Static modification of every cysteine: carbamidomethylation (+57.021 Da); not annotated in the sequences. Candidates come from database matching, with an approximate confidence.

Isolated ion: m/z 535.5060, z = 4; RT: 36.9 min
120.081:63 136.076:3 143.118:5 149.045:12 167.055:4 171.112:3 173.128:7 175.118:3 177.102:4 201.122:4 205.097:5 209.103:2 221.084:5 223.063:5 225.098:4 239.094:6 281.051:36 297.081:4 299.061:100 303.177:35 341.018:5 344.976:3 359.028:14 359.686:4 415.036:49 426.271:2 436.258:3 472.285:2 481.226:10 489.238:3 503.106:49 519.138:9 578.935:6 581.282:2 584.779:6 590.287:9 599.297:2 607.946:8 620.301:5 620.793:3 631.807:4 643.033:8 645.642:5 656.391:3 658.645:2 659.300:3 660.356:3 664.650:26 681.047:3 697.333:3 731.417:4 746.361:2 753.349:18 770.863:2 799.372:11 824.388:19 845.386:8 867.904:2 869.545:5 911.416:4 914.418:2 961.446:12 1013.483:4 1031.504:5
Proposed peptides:
1) FGISHGFMTTVHAYTADQR - very high
Error: -2.6 ppm; Backbone bonds with an ion: 16 of 18; Residues the ladder does not order: T10-V11, A16-D17
Assignments:
120.08,immonium F
303.18,y2
664.65,y18³⁺
824.39,y7
753.35,y6
961.45,y8
799.37,y14²⁺
481.23,y8²⁺
590.29,y5
607.95,y16³⁺
578.94,y15³⁺
205.10,b2
645.64,y17³⁺
177.10,a2
911.42,y16²⁺
631.81,y11²⁺
697.33,y12²⁺
136.08,immonium Y
489.24,y4
175.12,y1
770.86,y13²⁺
599.30,b6
581.28,y10²⁺
746.36,b7
867.90,y15²⁺

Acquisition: The digest was prepared with trypsin. The instrument in this experiment was LTQ Orbitrap Elite; ions were fragmented by HCD.